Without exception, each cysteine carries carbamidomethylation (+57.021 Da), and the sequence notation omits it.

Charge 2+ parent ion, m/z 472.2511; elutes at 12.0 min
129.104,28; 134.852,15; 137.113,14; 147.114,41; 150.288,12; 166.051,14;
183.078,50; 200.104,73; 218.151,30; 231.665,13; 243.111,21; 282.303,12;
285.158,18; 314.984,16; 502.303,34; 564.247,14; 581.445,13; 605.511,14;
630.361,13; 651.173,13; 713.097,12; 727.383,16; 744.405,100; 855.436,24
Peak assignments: {"y1-18": 129.10, "y1": 147.11, "b2-17": 183.08, "b2": 200.10, "y2": 218.15, "int. QN": 243.11, "int. GNL": 285.16, "y5": 502.30, "y6": 630.36, "y7-17": 727.38, "y7": 744.41, "y8-17": 855.44}
First choice: AQNQGNLAK
P(correct): 99%
Mods: none
Chemical formula: C38H66N14O14
Calculated mass: 942.4883 Da
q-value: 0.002
Source protein: Exocyst complex component 5 (LOC113498617, A0A7E5W1L0)
Species: Trichoplusia ni
Stretches of unproven order: A1-Q2, G5-L7

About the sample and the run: Species: Trichoplusia ni. Sample details: strain: High Five cells; material: purified recombinant human UBR4/KCMF1/CALM1 complex with copurified insect proteins; extract: HisTrap affinity and size-exclusion purification. Digest: trypsin. Instrument and fragmentation method: Orbitrap Exploris 480, HCD.